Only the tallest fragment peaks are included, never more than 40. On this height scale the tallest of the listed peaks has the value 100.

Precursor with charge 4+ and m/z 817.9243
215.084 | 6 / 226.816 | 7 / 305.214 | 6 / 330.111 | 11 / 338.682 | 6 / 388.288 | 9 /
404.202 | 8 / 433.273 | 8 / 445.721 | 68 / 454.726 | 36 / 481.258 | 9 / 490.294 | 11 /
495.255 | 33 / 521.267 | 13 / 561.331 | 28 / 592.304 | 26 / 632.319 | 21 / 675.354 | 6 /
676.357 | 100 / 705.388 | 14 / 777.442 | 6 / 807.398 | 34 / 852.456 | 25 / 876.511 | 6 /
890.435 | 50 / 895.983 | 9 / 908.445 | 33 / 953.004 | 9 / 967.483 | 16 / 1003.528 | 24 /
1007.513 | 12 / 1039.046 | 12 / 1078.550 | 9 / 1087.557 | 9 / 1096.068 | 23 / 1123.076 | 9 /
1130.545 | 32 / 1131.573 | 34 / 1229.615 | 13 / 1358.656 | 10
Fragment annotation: 305.214 is whole tag, 433.273 is b2, 490.294 is b3, 521.267 is y5, 561.331 is b4, 592.304 is y6, 676.357 is b5, 705.388 is y7, 777.442 is TNK(tmtpro)E internal, 807.398 is b6, 852.456 is y8, 890.435 is b7-H2O, 895.983 is y13(2+), 908.445 is b7, 953.004 is y14(2+), 967.483 is y9, 1003.528 is y15(2+), 1007.513 is b8, 1039.046 is y16(2+), 1078.550 is b9, 1087.557 is y17-NH3(2+), 1096.068 is y17(2+), 1123.076 is y18-NH3(2+), 1130.545 is y10, 1229.615 is y11, 1358.656 is y12
Best hit: (tmtpro)-GAGADMTVANATNK(tmtpro)EVYDFLATASSR (0.99)
Modifications: a TMTpro tag on the N-terminus and a TMTpro tag on K14; Elemental formula: C128[13C]14H228N34[15N]4O47S; Calculated monoisotopic mass: 3267.6691 Da; Explained intensity: 68%; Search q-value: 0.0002; Source protein: Aconitate hydratase A (leuC, Q6MJJ3); Measured neutral mass: 3267.668 Da

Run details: Sample from Bdellovibrio bacteriovorus HD100. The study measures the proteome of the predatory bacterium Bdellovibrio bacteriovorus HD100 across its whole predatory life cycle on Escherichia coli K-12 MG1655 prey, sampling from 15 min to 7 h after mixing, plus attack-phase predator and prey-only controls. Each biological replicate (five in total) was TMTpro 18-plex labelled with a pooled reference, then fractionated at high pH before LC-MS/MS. Recorded for this sample: strain: HD100 and K-12 MG1655; material: cell pellet; genotype: wild type; medium: Ca/HEPES buffer. Enzyme used for proteolysis: trypsin. Measurements were performed with Orbitrap Fusion Lumos as the instrument.